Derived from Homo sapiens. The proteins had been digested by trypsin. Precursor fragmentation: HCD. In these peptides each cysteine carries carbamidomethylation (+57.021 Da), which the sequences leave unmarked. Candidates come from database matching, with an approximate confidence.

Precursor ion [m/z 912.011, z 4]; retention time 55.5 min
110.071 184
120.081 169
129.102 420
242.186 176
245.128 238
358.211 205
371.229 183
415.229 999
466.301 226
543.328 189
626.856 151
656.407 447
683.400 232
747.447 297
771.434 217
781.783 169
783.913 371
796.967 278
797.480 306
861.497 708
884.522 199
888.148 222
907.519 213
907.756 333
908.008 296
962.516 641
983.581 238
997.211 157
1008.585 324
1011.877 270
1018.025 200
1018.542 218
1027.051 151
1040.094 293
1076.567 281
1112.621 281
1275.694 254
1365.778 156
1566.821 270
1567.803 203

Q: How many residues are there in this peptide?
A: Its length is 33 residues.

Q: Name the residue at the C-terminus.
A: K, that is, lysine.

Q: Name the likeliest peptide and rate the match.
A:
* GLVTLKHSATPFLKVEPFLPGHYEVLDLKPNGK	almost certain, 99%

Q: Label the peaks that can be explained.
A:
immonium H	110.071
immonium F	120.081
y1-H2O	129.102
a3	242.186
internal PF	245.128
internal PFL	358.211
b4	371.229
y4	415.229
b5-H2O	466.301
y5	543.328
b12++	626.856
y6	656.407
b13++	683.400
b14++	747.447
y7	771.434
y14++	783.913
b15++	796.967
b16++	861.497
y8	884.522
b24+++	888.148
b9	907.519
p-NH3++++	907.756
p-NH3++++ isotope	908.008
y17++	962.516
y9	983.581
b27+++	997.211
b10	1008.585
y27+++	1011.877
y18-H2O++	1018.025
y18-NH3++	1018.542
y18++	1027.051
b19++	1040.094
y19++	1076.567
y10	1112.621
y11	1275.694
b13	1365.778
y14	1566.821

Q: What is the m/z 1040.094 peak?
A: Ion: b19++. m/z: 1040.094. Corresponds to the first 19 residues (GLVTLKHSATPFLKVEPFL), charge 2+.